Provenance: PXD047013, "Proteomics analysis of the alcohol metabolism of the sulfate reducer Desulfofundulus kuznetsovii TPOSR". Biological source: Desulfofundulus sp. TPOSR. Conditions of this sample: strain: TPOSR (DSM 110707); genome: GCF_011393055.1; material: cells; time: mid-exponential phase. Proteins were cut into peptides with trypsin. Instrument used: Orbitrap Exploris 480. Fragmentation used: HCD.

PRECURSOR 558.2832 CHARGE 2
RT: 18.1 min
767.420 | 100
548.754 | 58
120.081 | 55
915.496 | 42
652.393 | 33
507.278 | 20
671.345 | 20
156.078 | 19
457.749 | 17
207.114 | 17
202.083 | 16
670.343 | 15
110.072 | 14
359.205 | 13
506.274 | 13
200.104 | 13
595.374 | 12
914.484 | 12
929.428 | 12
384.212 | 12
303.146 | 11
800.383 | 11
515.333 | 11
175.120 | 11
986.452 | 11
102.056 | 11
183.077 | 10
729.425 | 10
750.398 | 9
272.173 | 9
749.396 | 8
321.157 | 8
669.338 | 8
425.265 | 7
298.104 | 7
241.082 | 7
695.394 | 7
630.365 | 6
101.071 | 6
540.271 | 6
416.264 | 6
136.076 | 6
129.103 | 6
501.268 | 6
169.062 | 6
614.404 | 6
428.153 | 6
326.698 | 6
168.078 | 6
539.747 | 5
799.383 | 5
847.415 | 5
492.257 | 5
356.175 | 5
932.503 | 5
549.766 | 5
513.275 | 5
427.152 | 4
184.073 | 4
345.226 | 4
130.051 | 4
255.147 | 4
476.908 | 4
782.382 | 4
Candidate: GGSFDGGIRIH 0.90
Calculated monoisotopic mass: 1114.5520 Da
Error: -0.1 ppm
Share of listed intensity explained: 42%
Bond coverage: 8 of 10
Protein match: 4-hydroxy-tetrahydrodipicolinate reductase (dapB, A0A1M6B6A5)
Cleavage: one end was not made by the enzyme
Residues whose order the peaks leave open: G7-I8
Assigned peaks:
767.420 | 100 y7
548.754 | 58 none
120.081 | 55 imm(F)
915.496 | 42 none
652.393 | 33 y6
507.278 | 20 none
671.345 | 20 none
156.078 | 19 y1
457.749 | 17 y8^2
207.114 | 17 none
202.083 | 16 b3
670.343 | 15 none
110.072 | 14 imm(H)
359.205 | 13 none
506.274 | 13 none
200.104 | 13 none
595.374 | 12 y5
914.484 | 12 y8
929.428 | 12 none
384.212 | 12 y7^2
303.146 | 11 none
800.383 | 11 none
515.333 | 11 none
175.120 | 11 none
986.452 | 11 none
102.056 | 11 none
183.077 | 10 none
729.425 | 10 none
750.398 | 9 y7-NH3
272.173 | 9 none
749.396 | 8 none
321.157 | 8 none
669.338 | 8 none
425.265 | 7 y3
298.104 | 7 none
241.082 | 7 none
695.394 | 7 none
630.365 | 6 none
101.071 | 6 none
540.271 | 6 none
416.264 | 6 none
136.076 | 6 none
129.103 | 6 none
501.268 | 6 y9^2
169.062 | 6 none
614.404 | 6 none
428.153 | 6 none
326.698 | 6 y6^2
168.078 | 6 none
539.747 | 5 none
799.383 | 5 none
847.415 | 5 b9
492.257 | 5 y9-H2O^2
356.175 | 5 none
932.503 | 5 none
549.766 | 5 prec-NH3^2
513.275 | 5 none
427.152 | 4 none
184.073 | 4 b3-H2O
345.226 | 4 none
130.051 | 4 none
255.147 | 4 none
476.908 | 4 none
782.382 | 4 none